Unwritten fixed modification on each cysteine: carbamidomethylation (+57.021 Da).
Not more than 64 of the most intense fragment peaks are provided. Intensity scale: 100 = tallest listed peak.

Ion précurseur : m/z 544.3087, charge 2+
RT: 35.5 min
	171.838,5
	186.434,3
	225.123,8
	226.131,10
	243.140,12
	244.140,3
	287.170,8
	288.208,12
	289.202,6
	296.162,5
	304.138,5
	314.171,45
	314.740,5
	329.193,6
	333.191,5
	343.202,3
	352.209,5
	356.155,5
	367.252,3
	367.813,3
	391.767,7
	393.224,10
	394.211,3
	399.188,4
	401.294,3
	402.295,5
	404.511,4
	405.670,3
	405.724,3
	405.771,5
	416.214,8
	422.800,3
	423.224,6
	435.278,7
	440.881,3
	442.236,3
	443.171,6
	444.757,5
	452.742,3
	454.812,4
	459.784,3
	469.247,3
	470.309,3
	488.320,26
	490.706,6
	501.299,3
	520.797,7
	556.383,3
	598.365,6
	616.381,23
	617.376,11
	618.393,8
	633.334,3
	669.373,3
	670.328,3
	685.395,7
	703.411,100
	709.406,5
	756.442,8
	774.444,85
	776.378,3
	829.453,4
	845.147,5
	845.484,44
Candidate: (ac)-SLAASQSLLR
Reliability: secure, 99%
Could also be: nothing close
Mass error: -0.4 ppm
Cleavages seen: 5 of 9
Measured neutral mass: 1086.603 Da
Residues the ladder does not order: S1-L2, S7-R10
Marked peaks: b2-H2O (225.123), b3-H2O (296.162), b3 (314.171), y6-H2O^2 (343.202), y6^2 (352.209), int(SQSL) (416.214), y4-H2O (470.309), y4 (488.320), y5-H2O (598.365), y5 (616.381), y6-H2O (685.395), y6 (703.411), y7-H2O (756.442), y7 (774.444), y8 (845.484)

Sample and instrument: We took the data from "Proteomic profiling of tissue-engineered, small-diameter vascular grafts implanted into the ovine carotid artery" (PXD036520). Sample species: Ovis aries. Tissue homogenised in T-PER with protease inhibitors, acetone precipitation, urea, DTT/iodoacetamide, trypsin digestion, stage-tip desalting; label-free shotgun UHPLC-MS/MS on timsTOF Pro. Digestion: trypsin. Mass spectrometer used: timsTOF Pro.